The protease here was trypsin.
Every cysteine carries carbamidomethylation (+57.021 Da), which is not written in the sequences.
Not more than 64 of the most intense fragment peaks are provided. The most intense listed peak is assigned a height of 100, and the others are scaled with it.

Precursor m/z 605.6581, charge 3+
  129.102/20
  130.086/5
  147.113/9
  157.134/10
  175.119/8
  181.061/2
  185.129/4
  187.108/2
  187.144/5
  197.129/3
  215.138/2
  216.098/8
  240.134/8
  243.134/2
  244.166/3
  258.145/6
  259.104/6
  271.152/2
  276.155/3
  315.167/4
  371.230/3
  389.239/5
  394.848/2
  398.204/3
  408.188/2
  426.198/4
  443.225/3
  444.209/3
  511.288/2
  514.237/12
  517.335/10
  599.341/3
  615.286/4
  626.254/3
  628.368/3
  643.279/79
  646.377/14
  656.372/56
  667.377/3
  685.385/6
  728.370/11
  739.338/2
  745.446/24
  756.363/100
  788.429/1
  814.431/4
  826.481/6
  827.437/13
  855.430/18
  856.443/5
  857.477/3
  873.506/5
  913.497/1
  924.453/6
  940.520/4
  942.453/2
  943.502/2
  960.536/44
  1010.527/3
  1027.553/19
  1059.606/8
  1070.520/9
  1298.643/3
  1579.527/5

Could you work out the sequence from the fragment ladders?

Converting the precursor at m/z 605.6581 (3+) to neutral mass gives 1813.952 Da.

y ions: C-terminus first, starting mass water plus a proton (19.018):
y1 147.113: +128.095 = K
y2 276.155: +129.042 = E
y3 389.239: +113.084 = L/I
y4 517.335: +128.096 = K
y5 646.377: +129.042 = E
y6 745.446: +99.069 = V
y7 873.506: +128.060 = Q
y8 960.536: +87.030 = S
y9 1059.606: +99.070 = V
Whole peptide (MH+) minus the last y ion: 755.35 = an unassigned stretch

Reading the b ions from the N-terminus, with a proton (1.007) as the start:
b2 271.152: +270.145 = a gap (could be N + R, in either order)
b4 514.237: +243.085 = a gap (could be D + Q, or E + N, or G + W, in either order)
b5 643.279: +129.042 = E
b6 756.363: +113.084 = L/I
b7 855.430: +99.067 = V
b9 1070.520: +215.090 = a gap (could be N + T, or Q + S, in either order)
b11 1298.643: +228.123 = a gap (could be D + L/I, or E + V, in either order)

Putting the steps together: [270.145 Da][243.085 Da]ELVSQVEKLEK. This is not a full sequence. Read L as L or I.

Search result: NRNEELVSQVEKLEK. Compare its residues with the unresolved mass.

NR weighs 270.144, for the gap of 270.145.
NE weighs 243.086, for the gap of 243.085.
Calculated mass 1813.953 Da; observed 1813.952 Da.

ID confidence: 99%
Peak annotations: 756.363: b6, 643.279: b5, 960.536: y8, 745.446: y6, 129.102: y1-H2O, 855.430: b7, 646.377: y5, 827.437: a7, 514.237: b4, 728.370: a6, 517.335: y4, 147.113: y1, 1070.520: b9, 1059.606: y9, 216.098: int SQ, 258.145: y2-H2O, 924.453: b8-H2O, 389.239: y3, 130.086: y1-NH3, 873.506: y7, 315.167: int VSQ, 615.286: a5, 444.209: int SQVE, 628.368: y5-H2O, 371.230: y3-H2O, 626.254: b5-NH3, 276.155: y2, 1298.643: b11, 739.338: b6-NH3, 943.502: y8-NH3, 243.134: int EL, 271.152: b2, 187.108: int VS, 215.138: int EL-CO